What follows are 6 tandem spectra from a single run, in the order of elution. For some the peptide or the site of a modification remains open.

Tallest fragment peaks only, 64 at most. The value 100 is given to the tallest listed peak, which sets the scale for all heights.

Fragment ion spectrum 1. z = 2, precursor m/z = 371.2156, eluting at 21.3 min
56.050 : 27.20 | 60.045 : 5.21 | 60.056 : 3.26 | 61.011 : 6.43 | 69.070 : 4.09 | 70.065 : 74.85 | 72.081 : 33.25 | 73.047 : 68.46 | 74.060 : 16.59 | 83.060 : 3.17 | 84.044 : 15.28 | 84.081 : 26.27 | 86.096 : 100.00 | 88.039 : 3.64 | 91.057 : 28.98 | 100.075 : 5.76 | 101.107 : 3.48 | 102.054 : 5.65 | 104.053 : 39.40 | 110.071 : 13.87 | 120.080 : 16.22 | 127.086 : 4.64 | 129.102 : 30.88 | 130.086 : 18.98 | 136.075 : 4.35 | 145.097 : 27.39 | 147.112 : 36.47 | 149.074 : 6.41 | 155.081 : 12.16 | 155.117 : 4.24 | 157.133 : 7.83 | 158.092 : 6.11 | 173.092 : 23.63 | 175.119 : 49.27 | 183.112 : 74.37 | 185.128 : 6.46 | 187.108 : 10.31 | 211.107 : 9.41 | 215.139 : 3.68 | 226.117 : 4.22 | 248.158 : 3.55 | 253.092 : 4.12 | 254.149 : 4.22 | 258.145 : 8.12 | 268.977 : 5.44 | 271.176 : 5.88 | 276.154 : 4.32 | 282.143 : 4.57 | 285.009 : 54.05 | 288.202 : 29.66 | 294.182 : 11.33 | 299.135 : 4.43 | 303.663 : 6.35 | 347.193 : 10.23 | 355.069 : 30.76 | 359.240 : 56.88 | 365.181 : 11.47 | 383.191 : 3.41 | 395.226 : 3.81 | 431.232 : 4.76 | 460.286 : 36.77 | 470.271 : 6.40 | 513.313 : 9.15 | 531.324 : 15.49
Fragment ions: [(175.119, "y1"), (288.202, "y2"), (359.240, "y3"), (460.286, "y4"), (531.324, "y5"), (211.107, "b2"), (282.143, "b3"), (383.191, "b4"), (158.092, "y1-NH3"), (271.176, "y2-NH3"), (513.313, "y5-H2O"), (365.181, "b4-H2O"), (84.044, "a1"), (183.112, "a2"), (254.149, "a3"), (72.081, "imm V"), (74.060, "imm T"), (86.096, "imm L/I")]
Putative peptide: E[-18.0106]VATAIR
Match probability: 0.90
Monoisotopic mass: 740.4181 Da
Explained intensity: 41%

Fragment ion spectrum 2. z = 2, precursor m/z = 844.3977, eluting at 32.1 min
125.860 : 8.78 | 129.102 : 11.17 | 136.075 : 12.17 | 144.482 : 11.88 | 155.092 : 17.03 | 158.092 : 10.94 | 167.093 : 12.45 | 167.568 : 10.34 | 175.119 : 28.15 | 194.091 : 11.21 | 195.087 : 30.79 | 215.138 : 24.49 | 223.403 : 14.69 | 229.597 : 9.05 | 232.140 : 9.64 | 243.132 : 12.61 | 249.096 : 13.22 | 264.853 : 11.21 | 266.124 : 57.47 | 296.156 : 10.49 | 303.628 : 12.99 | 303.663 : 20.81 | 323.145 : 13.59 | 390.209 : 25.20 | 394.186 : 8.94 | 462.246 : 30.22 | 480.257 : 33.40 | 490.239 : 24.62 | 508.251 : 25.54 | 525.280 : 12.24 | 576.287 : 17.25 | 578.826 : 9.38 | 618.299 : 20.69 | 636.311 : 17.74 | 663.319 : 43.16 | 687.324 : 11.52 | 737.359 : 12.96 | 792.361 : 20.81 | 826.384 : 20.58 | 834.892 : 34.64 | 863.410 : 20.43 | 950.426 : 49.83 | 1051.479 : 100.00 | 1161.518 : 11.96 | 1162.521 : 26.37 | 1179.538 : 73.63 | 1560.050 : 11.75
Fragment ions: none made
Putative peptide: not identified

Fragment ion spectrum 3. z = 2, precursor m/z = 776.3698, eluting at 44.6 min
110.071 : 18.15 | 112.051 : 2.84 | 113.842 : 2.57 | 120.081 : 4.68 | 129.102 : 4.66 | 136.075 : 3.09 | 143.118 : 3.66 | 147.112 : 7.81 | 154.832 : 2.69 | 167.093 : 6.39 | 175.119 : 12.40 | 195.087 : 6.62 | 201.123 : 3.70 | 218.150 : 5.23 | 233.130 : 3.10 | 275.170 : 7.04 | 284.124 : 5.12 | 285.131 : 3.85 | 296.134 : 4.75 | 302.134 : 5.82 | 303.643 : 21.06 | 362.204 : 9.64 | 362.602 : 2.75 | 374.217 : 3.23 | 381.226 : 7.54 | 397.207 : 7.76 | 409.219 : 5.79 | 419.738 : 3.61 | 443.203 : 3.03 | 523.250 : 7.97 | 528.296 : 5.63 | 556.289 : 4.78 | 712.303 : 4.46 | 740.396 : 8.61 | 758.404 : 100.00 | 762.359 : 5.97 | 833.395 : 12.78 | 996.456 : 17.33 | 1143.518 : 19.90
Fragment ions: [(175.119, "y1"), (374.217, "y3"), (762.359, "y6"), (833.395, "y7"), (996.456, "y8"), (1143.518, "y9"), (409.219, "b4"), (556.289, "b5"), (381.226, "a4"), (528.296, "a5"), (296.134, "TGH internal"), (443.203, "TGHF internal"), (110.071, "imm H"), (120.081, "imm F"), (136.075, "imm Y")]
Putative peptide: ITGHFYAC[+57.0215]Q[+0.9840]VAQR
Match probability: 0.85
Runners-up: ITGHFYAC[+57.0215]QVAQ[+0.9840]R (prob. 0.10)
Positional isomers that this scan does not fully resolve.
Monoisotopic mass: 1550.7300 Da
Explained intensity: 35%
Protein match: Insulin-like growth factor 2 mRNA-binding protein 3 (IGF2BP3, O00425)

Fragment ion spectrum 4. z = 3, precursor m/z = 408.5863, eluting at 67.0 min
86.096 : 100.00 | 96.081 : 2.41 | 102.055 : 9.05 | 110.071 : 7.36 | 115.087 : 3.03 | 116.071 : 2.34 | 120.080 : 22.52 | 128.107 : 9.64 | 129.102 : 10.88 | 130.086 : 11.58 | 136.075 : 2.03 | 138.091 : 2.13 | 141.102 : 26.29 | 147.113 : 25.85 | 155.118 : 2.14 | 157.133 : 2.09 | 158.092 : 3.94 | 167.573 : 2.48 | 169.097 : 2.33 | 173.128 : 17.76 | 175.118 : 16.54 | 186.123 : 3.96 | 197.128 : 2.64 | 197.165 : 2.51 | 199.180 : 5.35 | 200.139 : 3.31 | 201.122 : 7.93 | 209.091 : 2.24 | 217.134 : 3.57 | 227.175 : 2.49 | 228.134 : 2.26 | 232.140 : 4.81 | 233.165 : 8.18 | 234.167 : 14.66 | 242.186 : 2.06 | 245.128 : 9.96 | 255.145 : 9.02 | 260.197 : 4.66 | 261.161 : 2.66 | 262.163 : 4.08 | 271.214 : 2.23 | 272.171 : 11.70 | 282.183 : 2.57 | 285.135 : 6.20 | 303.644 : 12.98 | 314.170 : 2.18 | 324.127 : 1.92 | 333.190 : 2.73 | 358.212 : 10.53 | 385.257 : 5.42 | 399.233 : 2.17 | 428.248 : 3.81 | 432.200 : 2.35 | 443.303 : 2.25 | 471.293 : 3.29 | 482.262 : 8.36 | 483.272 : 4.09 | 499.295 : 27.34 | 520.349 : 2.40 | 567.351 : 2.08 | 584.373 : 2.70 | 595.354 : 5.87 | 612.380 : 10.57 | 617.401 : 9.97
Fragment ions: [(175.118, "y1"), (272.171, "y2"), (385.257, "y3"), (428.248, "b3"), (499.295, "b4"), (612.380, "b5"), (158.092, "y1-NH3"), (255.145, "y2-NH3"), (282.183, "b2-NH3"), (141.102, "b2-H2O++"), (482.262, "b4-NH3"), (595.354, "b5-NH3"), (271.214, "a2"), (471.293, "a4"), (584.373, "a5"), (199.180, "LL-CO internal"), (200.139, "LN-CO internal"), (227.175, "LL internal"), (228.134, "LN internal"), (314.170, "IEA internal"), (86.096, "imm L/I"), (102.055, "imm E")]
Putative peptide: K[+57.0215]IEALLNLPR
Match probability: 0.55
Runners-up: [+57.0215]-KIEALLNLPR (prob. 0.15)
Positional isomers that this scan does not fully resolve.

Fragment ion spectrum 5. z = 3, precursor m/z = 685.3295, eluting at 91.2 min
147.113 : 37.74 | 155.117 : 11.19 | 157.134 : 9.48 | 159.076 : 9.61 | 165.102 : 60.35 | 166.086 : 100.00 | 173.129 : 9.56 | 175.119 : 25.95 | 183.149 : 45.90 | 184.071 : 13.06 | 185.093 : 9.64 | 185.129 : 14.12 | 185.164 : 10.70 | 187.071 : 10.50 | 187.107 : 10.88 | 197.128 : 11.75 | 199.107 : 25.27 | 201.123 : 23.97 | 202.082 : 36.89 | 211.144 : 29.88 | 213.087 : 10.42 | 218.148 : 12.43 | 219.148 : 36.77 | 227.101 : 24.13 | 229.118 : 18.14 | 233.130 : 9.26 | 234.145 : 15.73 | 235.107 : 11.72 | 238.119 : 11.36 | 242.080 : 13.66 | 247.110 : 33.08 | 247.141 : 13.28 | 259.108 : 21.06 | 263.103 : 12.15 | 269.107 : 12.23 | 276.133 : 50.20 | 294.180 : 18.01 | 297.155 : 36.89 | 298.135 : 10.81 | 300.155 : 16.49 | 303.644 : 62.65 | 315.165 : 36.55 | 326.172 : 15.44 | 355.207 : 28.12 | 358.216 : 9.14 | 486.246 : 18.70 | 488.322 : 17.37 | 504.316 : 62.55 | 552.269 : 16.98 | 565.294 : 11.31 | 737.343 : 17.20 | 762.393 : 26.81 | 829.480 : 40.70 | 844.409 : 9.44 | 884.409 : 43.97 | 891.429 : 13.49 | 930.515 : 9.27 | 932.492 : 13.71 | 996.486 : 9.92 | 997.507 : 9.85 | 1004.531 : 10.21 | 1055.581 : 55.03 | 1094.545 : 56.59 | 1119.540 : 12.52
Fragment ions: [(147.113, "y1"), (218.148, "y2"), (355.207, "y3"), (486.246, "y4"), (762.393, "y6"), (891.429, "y7"), (1119.540, "y9"), (247.110, "b2"), (201.123, "y2-NH3")]
Putative peptide: VM[+15.9949]IDAASTEDLEYLMHAK with an M+1 precursor
Match probability: 0.90
Monoisotopic mass: 2051.9544 Da
Explained intensity: 14%
Protein match: Probable helicase with zinc finger domain (HELZ, P42694)

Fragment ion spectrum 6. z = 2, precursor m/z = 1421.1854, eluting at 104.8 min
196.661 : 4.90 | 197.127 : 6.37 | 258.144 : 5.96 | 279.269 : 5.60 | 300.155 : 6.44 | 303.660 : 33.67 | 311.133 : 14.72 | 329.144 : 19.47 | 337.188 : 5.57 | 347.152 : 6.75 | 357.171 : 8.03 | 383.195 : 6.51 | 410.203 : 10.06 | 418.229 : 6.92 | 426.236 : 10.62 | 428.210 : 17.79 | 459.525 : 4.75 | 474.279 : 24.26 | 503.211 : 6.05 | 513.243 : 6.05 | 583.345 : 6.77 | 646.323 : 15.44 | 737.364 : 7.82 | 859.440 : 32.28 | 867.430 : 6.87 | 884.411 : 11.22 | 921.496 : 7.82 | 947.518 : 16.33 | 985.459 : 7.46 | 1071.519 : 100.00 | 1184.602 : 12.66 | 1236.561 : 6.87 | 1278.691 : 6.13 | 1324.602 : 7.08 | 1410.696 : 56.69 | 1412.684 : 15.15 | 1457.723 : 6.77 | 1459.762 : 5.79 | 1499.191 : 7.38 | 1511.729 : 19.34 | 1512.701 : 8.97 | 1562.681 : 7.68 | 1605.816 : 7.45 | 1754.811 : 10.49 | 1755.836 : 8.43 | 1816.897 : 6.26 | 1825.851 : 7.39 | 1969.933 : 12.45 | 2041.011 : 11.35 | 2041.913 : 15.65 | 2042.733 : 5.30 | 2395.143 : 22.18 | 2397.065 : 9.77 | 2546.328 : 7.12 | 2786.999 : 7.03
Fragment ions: [(474.279, "y3"), (646.323, "y5"), (859.440, "y7"), (1071.519, "y9"), (1184.602, "y10"), (1410.696, "y12"), (1511.729, "y13"), (1754.811, "y15"), (1825.851, "y16"), (1969.933, "y18"), (985.459, "y18++"), (2395.143, "y23"), (347.152, "b4"), (329.144, "b4-H2O"), (428.210, "b5-H2O"), (1412.684, "b16-H2O"), (197.127, "VP internal"), (258.144, "VSA internal")]
Putative peptide: ASSTVPVSAAGSANETPEIPDNVGDWLR with an M+1 precursor
Match probability: 0.90
Monoisotopic mass: 2839.3624 Da
Explained intensity: 55%
Protein match: Mitochondrial import receptor subunit TOM6 homolog (TOMM6, Q96B49)

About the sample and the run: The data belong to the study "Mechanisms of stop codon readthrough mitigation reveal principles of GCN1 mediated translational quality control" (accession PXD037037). The study's record names Caenorhabditis elegans and Homo sapiens. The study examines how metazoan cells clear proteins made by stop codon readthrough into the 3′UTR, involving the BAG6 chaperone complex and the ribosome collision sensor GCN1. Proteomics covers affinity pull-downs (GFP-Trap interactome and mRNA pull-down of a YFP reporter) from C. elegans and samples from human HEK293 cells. Proteolysis: trypsin. Recorded with HCD fragmentation (instrument: Q Exactive HF).